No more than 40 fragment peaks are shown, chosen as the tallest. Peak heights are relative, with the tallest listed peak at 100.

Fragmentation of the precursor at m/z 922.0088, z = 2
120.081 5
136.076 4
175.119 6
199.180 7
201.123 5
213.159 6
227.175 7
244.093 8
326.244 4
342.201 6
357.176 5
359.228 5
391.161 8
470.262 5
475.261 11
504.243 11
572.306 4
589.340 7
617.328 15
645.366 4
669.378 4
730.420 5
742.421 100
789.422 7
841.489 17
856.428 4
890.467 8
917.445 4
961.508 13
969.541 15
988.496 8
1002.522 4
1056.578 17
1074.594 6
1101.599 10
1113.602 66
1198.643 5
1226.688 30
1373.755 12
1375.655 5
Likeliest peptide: LLDQFLGSQVPGLGGSVR, 0.99
Calculated monoisotopic mass: 1841.9999 Da
Precursor mass error: +1.7 ppm
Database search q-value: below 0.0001
Measured neutral mass: 1842.003 Da
Residues whose order the peaks leave open: G12-L13, G14-V17
Labelled peaks:
mz,ion
175.119,y1
475.261,y5
645.366,y7
742.421,y8
841.489,y9
969.541,y10
1056.578,y11
1113.602,y12
1226.688,y13
1373.755,y14
227.175,b2
342.201,b3
470.262,b4
617.328,b5
730.420,b6
1002.522,b9
1101.599,b10
1198.643,b11
199.180,a2
244.093,int(DQ)
357.176,int(LDQ)
391.161,int(DQF)
504.243,int(LDQF)
120.081,immonium F

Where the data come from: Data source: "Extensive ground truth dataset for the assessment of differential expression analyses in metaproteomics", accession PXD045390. Digestion of the proteins employed trypsin. Instrument: Orbitrap Exploris 480, HCD.